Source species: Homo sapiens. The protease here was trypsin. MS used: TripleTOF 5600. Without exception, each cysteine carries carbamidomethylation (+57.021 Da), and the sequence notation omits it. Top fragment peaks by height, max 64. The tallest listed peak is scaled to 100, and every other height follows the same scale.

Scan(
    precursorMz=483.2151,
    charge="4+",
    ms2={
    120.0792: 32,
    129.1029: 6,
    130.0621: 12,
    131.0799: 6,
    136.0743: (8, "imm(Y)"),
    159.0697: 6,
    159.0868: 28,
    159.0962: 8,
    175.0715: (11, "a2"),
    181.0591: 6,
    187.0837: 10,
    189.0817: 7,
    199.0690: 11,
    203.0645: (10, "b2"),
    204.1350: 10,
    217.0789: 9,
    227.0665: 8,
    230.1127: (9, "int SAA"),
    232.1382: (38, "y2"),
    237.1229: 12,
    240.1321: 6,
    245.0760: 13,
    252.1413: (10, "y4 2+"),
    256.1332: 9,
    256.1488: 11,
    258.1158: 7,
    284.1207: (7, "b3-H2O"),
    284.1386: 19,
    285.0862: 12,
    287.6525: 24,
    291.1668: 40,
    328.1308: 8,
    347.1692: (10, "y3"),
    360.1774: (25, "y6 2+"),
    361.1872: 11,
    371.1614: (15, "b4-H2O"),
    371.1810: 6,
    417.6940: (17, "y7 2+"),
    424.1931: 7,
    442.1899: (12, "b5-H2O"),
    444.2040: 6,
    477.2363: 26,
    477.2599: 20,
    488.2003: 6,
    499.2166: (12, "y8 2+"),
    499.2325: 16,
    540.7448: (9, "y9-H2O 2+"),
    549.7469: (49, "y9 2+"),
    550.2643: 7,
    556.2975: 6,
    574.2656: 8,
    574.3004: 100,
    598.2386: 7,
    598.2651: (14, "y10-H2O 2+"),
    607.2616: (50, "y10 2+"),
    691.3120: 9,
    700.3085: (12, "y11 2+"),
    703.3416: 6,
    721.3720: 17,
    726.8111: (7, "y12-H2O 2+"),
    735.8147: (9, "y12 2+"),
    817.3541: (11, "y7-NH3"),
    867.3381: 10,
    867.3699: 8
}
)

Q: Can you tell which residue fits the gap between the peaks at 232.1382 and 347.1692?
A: gap=115.0310; residue=aspartate (D); residue mass=115.0269

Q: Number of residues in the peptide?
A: The peptide is 17 residues long.

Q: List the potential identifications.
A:
  DSVSAAWDTYDTDRDGR (prob. 0.90)

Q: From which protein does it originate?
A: Reticulocalbin-3 (RCN3, Q96D15), residues 116 to 132.

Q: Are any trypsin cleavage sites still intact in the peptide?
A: 1; cleavage was missed after R14.

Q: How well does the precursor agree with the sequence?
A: Calc. m/z 483.2107, error +9.1 ppm.

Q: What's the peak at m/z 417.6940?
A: m/z 417.6940 corresponds to y7 2+, i.e. the last 7 residues (DTDRDGR), charge 2+.